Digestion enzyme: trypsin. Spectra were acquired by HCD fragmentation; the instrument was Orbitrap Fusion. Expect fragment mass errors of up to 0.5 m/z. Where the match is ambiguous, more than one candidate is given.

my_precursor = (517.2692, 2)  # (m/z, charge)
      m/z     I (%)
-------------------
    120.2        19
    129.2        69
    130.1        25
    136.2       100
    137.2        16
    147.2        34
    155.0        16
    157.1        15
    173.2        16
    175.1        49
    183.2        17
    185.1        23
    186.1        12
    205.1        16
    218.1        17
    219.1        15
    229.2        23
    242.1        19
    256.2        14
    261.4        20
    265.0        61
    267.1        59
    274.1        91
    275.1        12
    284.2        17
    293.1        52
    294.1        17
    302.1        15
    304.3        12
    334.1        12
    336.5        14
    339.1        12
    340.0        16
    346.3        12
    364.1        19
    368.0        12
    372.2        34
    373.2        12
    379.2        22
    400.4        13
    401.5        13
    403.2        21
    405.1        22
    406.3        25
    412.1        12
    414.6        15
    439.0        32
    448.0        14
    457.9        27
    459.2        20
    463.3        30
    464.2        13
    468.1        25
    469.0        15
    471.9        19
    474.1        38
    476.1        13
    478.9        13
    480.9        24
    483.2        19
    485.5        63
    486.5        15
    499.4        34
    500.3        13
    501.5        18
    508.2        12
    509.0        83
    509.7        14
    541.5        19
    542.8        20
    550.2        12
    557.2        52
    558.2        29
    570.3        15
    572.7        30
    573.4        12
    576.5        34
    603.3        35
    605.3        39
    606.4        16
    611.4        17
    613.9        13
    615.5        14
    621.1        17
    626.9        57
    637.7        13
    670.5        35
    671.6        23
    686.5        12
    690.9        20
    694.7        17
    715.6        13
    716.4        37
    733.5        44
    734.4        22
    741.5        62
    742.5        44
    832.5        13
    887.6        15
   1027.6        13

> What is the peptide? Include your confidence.
* YEALGQPGAK (prob. 99%)

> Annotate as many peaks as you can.
147.2 [y1]; 218.1 [y2]; 265.0 [a2]; 293.1 [b2]; 364.1 [b3]; 372.2 [y4]; 373.2 [y4 M+1]; 459.2 [b4-H2O]; 508.2 [prec-H2O++]; 557.2 [y6]; 670.5 [y7]; 741.5 [y8]

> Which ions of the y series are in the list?
y1, y2, y4, y6, y7 and y8.

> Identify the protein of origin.
Cdp-glucose 4,6-dehydratase (rfbG, A0A2N9AX94), residues 354 to 363.

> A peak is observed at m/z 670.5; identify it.
The m/z 670.5 peak is y7, meaning the last 7 residues (LGQPGAK), charge 1+.